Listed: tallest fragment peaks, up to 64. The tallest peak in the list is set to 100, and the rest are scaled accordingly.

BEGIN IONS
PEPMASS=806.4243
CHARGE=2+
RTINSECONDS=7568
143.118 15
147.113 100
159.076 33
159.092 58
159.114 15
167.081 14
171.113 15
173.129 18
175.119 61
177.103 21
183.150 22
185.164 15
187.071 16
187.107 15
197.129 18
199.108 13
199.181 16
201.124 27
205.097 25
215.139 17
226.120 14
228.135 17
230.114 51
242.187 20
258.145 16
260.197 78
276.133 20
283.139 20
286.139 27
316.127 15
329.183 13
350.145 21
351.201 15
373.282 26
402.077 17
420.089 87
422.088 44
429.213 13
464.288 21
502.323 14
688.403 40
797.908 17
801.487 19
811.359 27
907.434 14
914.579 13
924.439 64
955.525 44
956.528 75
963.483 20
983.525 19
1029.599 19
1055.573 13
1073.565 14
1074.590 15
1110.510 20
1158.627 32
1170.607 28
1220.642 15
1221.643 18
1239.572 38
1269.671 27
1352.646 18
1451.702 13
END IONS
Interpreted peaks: y1 at 147.11 | y2 at 260.20 | b9 at 924.44 | W immonium at 159.09 | y5 at 688.40 | b11 at 1239.57 | b8 at 811.36 | y3 at 373.28 | int. D[Dehydrated]GK at 283.14 | b10 at 1110.51 | y2-18 at 242.19 | y8 at 1029.60 | y6 at 801.49 | b12 at 1352.65 | prec-17^2 at 797.91 | y4 at 502.32 | y7 at 914.58 | int. IWE at 429.21
Potential peptides:
1. NGD[Dehydrated]GKEDLIWEILK (more likely than not)

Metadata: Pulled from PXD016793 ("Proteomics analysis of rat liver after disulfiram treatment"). The biological source of the sample is Rattus norvegicus. Conditions of this sample: strain: Sprague-Dawley; material: liver; treatment: disulfiram; dose: 100 mg/kg body weight; medium: standard diet; time: 12 weeks. Peptides were produced with trypsin as the protease. The fragmentation method was HCD, and the measurements were made on Q Exactive.